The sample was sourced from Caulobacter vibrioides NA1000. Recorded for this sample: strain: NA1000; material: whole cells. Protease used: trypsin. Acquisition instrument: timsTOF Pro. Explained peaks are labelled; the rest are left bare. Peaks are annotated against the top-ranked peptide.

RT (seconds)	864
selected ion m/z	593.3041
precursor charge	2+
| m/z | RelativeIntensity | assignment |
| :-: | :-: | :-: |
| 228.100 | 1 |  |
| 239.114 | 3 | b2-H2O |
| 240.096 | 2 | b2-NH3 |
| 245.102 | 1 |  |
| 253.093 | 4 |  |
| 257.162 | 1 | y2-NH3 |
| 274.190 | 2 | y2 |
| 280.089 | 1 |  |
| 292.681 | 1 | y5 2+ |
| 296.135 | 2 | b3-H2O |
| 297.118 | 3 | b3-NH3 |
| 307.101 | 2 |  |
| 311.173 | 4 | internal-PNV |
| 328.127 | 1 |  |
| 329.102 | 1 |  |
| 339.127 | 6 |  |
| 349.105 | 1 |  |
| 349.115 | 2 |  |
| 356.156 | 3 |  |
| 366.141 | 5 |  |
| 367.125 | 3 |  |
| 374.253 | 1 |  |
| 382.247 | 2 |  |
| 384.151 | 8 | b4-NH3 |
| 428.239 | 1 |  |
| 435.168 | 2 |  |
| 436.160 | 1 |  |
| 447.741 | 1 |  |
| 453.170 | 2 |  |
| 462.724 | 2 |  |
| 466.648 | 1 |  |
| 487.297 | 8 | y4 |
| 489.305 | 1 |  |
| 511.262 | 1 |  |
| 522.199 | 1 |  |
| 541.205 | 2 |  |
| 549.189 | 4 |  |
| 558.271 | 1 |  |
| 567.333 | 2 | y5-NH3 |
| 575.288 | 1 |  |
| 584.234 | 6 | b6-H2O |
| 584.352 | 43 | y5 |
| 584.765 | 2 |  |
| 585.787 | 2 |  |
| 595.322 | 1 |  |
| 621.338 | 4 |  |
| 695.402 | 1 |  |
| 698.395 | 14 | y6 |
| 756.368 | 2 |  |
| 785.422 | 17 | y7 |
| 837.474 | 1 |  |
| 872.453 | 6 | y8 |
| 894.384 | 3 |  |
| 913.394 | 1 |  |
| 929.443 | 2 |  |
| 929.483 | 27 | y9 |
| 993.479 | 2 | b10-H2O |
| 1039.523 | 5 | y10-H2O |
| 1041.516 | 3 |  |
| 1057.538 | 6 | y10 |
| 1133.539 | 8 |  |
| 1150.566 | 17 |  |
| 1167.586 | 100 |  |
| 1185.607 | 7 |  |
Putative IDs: {"QQGSSNPNVVR": 0.99}
Chemical formula: C47H80N18O18
Monoisotopic mass: 1184.5898 Da
Mass error: +3.2 ppm
Share of listed intensity explained: 43%
From protein: TonB-dependent outer membrane receptor (CCNA_01034, A0A0H3C8G9)